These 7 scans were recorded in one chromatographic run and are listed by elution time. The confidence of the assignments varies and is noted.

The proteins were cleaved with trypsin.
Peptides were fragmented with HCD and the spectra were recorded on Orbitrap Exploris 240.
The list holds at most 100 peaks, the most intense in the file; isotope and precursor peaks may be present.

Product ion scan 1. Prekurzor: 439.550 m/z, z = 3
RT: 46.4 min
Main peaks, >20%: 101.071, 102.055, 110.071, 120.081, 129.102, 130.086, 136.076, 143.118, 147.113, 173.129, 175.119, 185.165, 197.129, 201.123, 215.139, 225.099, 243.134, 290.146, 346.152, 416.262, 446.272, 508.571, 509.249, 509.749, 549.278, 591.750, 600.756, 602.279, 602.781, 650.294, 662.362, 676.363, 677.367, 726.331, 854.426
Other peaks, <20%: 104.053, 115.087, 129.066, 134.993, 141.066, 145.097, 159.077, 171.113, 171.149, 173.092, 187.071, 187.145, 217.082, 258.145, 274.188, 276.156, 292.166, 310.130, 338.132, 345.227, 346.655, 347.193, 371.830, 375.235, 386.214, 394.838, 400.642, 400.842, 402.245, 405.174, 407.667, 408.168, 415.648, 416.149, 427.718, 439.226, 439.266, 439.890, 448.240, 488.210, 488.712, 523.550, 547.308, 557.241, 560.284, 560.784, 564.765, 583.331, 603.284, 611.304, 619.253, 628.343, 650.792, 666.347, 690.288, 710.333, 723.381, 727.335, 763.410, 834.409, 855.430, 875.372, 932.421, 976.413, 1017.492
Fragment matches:
y1 +K 147.113
y2 +E 276.156
y3 +A 347.193
y4 +T 448.240
y5 +Y 611.304
y6 +D 726.331
y7 +K 854.426
y7^2 427.718
y8 +Y 1017.492
y8^2 509.249
y10^2 +GE 602.279
b2 +LG 171.113
y1-H2O 129.102
y1-NH3 130.086
y2-H2O 258.145
y9-H2O^2 564.765
a2 143.118
immonium E 102.055
immonium Y 136.076
y8^2 iso1 509.749
y10^2 iso1 602.781
y10^2 iso2 603.284
y6 iso1 727.335
y7 iso1 855.430
Putative IDs:
1. LGEYKDYTAEK (0.99)
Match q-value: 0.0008

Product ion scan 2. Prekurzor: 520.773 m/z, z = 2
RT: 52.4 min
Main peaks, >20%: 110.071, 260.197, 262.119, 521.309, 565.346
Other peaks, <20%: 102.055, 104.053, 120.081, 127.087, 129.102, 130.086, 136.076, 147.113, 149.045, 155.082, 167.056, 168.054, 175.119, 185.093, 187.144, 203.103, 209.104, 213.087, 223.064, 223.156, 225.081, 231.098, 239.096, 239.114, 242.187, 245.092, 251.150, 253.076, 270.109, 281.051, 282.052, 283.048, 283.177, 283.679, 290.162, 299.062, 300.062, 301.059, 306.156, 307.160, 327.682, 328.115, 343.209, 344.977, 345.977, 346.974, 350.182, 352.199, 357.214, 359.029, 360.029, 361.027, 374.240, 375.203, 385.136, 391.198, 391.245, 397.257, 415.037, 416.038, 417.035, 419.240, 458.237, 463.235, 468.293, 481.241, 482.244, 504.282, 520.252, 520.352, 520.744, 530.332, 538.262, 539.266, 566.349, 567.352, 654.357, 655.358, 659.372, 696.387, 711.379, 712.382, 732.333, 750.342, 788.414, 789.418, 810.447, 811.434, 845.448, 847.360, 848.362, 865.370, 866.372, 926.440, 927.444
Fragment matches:
y1 +R 175.119
y3 +AP 343.209
y4 +D 458.237
y6 +PV 654.357
y6^2 327.682
y7 +G 711.379
y8 +V 810.447
b2 +TE 231.098
b2-H2O 213.087
a2 203.103
immonium E 102.055
y6 iso1 655.358
y7 iso1 712.382
Putative IDs:
1. TEVGPVDAPR (0.90)
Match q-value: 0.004
Likely co-fragmented peptide: HTLEGPDDMPAHIK [z=3] - y1 147.113, b2 239.114, y2 260.197, b3 352.199, y3 397.257, y4 468.293, b4 481.241, b5 538.262, y5 565.346, y6 696.387, b7 750.342, b8 865.370, y8 926.440

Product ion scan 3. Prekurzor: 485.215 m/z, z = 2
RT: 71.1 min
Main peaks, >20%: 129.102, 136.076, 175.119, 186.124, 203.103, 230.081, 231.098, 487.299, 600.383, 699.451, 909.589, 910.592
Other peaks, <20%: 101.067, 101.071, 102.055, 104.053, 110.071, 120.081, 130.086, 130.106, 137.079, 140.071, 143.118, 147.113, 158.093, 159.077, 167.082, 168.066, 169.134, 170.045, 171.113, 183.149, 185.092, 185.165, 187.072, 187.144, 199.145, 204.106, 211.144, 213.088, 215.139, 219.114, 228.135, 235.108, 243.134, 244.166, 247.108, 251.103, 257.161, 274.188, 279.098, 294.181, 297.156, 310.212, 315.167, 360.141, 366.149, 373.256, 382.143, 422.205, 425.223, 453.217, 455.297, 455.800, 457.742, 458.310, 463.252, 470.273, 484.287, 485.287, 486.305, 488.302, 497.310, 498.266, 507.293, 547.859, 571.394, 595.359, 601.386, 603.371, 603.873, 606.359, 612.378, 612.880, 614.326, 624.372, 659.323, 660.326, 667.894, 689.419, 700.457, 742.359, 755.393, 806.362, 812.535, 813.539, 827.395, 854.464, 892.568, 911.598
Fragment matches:
y1 +K 147.113
y2 +F 294.181
y3 +M 425.223
y5 +AY 659.323
y6 +M(ox) 806.362
b3 +YM(ox)A 382.143
y1-H2O 129.102
y1-NH3 130.086
y6-CH4SO 742.359
b2-CH4SO 247.108
precursor-CH4SO^2 453.217
immonium M 104.053
immonium F 120.081
immonium Y 136.076
y1-H2O iso1 130.106
immonium Y iso1 137.079
y5 iso1 660.326
Putative IDs:
1. YM(ox)AYMFK (0.90)
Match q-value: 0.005
Likely co-fragmented peptide: TEEGKPLVLNVVR [z=3] - y1 175.119, b2 231.098, y2 274.188, b3 360.141, y3 373.256, y4 487.299, y5 600.383, y6 699.451, b7 755.393, y7 812.535, b8 854.464, y8 909.589

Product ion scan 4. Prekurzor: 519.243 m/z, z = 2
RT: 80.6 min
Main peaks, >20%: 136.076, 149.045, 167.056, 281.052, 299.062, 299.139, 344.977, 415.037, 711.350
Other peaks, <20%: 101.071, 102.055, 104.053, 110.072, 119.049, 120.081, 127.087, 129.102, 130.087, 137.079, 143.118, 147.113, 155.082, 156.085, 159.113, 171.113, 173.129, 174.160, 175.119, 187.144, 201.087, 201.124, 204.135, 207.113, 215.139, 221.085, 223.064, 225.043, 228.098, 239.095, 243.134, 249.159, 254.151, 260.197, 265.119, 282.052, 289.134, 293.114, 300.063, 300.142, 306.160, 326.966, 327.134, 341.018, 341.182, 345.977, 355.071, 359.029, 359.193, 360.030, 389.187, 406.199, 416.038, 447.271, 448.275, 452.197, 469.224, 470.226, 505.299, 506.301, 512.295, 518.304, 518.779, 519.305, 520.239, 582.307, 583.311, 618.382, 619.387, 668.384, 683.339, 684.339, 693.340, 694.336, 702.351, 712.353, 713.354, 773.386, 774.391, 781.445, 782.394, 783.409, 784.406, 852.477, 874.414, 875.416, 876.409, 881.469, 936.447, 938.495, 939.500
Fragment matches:
y1 +R 175.119
y2 +M 306.160
y3 +Y 469.224
y4 +L 582.307
y5 +E 711.350
y6 +Y 874.414
b2 +YY 327.134
y2-NH3 289.134
y3-NH3 452.197
y5-H2O 693.340
a2 299.139
int. YEL 406.199
immonium E 102.055
immonium M 104.053
immonium Y 136.076
immonium Y iso1 137.079
a2 iso1 300.142
y3 iso1 470.226
y4 iso1 583.311
y5 iso1 712.353
y5 iso2 713.354
y6 iso1 875.416
Putative IDs:
1. YYELYMR (0.99)
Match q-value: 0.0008

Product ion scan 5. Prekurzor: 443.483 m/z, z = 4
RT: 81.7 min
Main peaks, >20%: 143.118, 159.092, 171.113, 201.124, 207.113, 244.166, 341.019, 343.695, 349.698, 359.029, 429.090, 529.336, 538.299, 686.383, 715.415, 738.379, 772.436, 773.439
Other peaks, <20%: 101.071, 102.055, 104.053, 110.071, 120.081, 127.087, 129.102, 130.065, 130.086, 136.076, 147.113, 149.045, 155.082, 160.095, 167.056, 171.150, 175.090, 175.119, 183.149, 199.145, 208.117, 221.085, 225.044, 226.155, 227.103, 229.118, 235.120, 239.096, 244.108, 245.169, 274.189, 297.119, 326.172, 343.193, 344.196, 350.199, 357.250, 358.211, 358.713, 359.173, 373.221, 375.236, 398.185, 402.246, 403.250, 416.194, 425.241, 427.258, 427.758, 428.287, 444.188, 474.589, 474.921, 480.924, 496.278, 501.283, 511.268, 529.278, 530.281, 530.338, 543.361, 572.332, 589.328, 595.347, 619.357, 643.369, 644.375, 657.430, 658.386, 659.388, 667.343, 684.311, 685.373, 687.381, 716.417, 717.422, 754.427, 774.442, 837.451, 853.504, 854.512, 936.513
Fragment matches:
y1 +R 175.119
y4 +HFL 572.332
y5 +A 643.369
y7 +PL 853.504
y7^2 427.258
a2 207.113
immonium Q 101.071
immonium H 110.071
immonium F 120.081
immonium Y 136.076
a2 iso1 208.117
y7^2 iso1 427.758
y5 iso1 644.375
y7 iso1 854.512
Putative IDs:
1. SFPHTYGQPLAHFLR (0.90)
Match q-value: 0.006

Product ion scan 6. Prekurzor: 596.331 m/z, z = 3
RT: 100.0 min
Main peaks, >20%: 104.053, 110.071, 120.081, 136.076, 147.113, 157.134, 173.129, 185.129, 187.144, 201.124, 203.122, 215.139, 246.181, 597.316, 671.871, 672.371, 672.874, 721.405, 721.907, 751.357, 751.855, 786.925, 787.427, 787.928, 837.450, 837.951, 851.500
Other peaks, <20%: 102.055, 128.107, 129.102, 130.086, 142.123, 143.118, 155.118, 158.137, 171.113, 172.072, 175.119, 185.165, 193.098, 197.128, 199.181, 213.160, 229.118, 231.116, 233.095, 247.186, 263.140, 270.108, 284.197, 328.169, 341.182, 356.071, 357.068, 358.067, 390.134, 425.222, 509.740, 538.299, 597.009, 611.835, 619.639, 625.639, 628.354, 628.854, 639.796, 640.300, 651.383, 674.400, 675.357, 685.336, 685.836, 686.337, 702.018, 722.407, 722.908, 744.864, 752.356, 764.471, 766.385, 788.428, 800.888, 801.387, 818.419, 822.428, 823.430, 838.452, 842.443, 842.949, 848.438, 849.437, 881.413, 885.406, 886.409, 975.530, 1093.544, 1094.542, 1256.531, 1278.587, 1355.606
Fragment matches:
y1 +R 175.119
y10^2 628.354
y11^2 +S 671.871
y12^2 +V 721.405
y13^2 +M 786.925
y14^2 +T 837.450
b2 +LT 215.139
b2-H2O 197.128
b3-H2O 328.169
a2 187.144
immonium E 102.055
immonium M 104.053
y10^2 iso1 628.854
y11^2 iso1 672.371
y11^2 iso2 672.874
y12^2 iso1 721.907
y12^2 iso2 722.407
y12^2 iso3 722.908
y13^2 iso1 787.427
y13^2 iso2 787.928
y13^2 iso3 788.428
y14^2 iso1 837.951
y14^2 iso2 838.452
Putative IDs:
1. LTMVSTEEIILERPR (0.50)
2. LTMVSTEEILLERPR (0.50)
Leucine and isoleucine cannot be told apart here.

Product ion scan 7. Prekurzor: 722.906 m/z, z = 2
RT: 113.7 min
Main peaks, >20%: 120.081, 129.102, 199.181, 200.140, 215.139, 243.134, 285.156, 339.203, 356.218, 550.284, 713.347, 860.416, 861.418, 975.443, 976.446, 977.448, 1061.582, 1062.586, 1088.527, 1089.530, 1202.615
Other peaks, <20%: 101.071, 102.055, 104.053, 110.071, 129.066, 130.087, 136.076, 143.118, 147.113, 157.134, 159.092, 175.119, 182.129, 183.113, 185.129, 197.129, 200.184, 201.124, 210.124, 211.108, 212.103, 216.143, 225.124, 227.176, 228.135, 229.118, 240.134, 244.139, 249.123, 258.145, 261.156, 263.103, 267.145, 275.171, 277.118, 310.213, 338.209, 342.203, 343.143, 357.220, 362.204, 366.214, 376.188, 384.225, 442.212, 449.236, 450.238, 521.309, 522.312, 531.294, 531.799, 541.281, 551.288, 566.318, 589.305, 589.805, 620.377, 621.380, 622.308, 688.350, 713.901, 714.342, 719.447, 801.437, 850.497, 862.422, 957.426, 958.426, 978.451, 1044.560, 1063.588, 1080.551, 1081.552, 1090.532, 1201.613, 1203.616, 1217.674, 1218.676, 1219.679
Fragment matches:
y1 +K 147.113
y2 +N 261.156
y4 +FL 521.309
y5 +V 620.377
y6 +V 719.447
y9 +PNM 1061.582
y9^2 531.294
y11 +GV 1217.674
b2 +QV 228.135
b3 +G 285.156
b4 +V 384.225
y1-H2O 129.102
y1-NH3 130.087
y9-NH3 1044.560
b2-H2O 210.124
b2-NH3 211.108
b3-H2O 267.145
b4-H2O 366.214
a1 101.071
a2 200.140
precursor-H2O^2 713.901
int. PNM 343.143
int. VPNM 442.212
int. PNMVV 541.281
int. PNMVVF 688.350
immonium M 104.053
immonium F 120.081
y4 iso1 522.312
y9^2 iso1 531.799
y5 iso1 621.380
y9 iso1 1062.586
y9 iso2 1063.588
y11 iso1 1218.676
y11 iso2 1219.679
Putative IDs:
1. QVGVPNMVVFLNK (0.99)
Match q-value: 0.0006